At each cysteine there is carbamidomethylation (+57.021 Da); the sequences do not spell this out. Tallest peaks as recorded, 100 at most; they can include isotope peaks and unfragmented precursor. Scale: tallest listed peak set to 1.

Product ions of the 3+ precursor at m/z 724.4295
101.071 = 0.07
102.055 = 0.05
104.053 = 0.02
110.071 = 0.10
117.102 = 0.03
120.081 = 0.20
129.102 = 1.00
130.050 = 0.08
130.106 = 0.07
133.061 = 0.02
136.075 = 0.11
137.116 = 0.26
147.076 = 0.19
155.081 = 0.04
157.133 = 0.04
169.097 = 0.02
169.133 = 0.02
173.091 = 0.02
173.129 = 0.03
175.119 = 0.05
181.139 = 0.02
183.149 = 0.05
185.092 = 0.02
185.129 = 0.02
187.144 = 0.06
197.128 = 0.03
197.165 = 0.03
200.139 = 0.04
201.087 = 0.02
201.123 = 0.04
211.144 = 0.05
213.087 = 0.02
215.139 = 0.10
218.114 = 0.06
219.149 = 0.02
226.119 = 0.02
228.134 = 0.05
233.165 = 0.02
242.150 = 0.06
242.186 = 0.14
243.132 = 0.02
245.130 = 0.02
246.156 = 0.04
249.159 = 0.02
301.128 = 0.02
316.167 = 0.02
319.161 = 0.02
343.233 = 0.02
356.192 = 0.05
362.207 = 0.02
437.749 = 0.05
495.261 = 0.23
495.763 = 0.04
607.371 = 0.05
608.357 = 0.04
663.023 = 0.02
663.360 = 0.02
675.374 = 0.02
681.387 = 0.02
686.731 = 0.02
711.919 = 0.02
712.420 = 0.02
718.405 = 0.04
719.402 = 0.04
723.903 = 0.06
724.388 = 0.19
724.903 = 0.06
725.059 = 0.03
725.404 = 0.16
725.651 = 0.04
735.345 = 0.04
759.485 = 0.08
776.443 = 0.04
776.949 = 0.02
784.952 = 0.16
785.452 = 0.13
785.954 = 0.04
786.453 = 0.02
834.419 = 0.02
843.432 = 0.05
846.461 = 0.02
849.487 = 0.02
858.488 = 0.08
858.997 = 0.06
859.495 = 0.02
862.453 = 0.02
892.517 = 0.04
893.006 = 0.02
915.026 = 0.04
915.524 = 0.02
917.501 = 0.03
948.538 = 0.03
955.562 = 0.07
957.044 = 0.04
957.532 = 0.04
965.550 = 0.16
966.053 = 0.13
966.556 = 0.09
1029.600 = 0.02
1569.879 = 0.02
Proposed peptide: IKTLFPLIEAKKKDQVTAQ [secure]
Modifications: none; Elemental formula: C100H171N25O28; Explained intensity: 32%; Cleavages seen: 9 of 18; Protein match: X-ray repair cross-complementing protein 5 (XRCC5, P13010); Protein positions: 533-551; Species: Homo sapiens; Order taken from the database: P6-K11, K12-V16
Fragment ions: [(120.08, "immonium F"), (147.08, "y1"), (965.55, "y17++"), (784.95, "y14++"), (242.19, "b2"), (785.45, "y14++ iso1"), (966.05, "y17++ iso1"), (966.56, "y17++ iso2"), (130.05, "y1-NH3"), (858.49, "y15++"), (101.07, "immonium Q"), (218.11, "y2"), (859.00, "y15++ iso1"), (102.06, "immonium E"), (785.95, "y14++ iso2"), (915.03, "y16++"), (957.04, "y17-NH3++"), (776.44, "y14-NH3++"), (917.50, "y8"), (915.52, "y16++ iso1"), (686.73, "y18+++"), (859.50, "y15++ iso2"), (319.16, "y3"), (1029.60, "y18++"), (849.49, "y15-H2O++"), (201.09, "y2-NH3"), (776.95, "y14-NH3++ iso1"), (343.23, "b3"), (786.45, "y14++ iso3"), (362.21, "int TLF")]

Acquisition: Species sampled: Homo sapiens. Sample details: material: cell lysate; method: SILAC, Q Exactive; silac pair: MCF-10A vs MCF-7. Fragmentation was done with HCD.